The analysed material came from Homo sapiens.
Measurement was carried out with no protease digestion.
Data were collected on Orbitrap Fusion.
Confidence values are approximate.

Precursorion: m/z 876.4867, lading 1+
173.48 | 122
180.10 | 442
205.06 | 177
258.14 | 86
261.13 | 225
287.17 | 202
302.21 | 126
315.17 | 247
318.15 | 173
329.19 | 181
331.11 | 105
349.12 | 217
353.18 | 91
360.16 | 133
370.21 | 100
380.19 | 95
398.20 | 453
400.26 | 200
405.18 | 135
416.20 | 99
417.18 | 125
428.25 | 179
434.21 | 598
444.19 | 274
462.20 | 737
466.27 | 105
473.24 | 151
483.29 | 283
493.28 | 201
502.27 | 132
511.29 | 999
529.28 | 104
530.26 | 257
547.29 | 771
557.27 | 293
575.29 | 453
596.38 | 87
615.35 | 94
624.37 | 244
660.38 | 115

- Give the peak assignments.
  302.21 -> y3; 261.13 -> b2; 318.15 -> b3; 405.18 -> b4; 462.20 -> b5; 575.29 -> b6; 398.20 -> b5-CH4SO; 444.19 -> b5-H2O; 511.29 -> b6-CH4SO; 557.27 -> b6-H2O; 624.37 -> b7-CH4SO; 434.21 -> a5; 547.29 -> a6; 258.14 -> int SGI; 315.17 -> int GSGI; 349.12 -> int M(+15.99)GSG

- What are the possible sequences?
  IM(+15.99)GSGILGL [secure]

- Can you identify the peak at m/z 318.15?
  Peak at m/z 318.15, assigned b3: the first 3 residues (IMG), charge 1+.

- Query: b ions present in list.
  b2, b3, b4, b5 and b6.

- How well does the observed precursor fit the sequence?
  The mass error is +0.9 ppm, as the calculated m/z is 876.4859.

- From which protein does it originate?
  Sodium-coupled neutral amino acid transporter 5 (SLC38A5, Q8WUX1), residues 61 to 69 (shared; other genes: 4).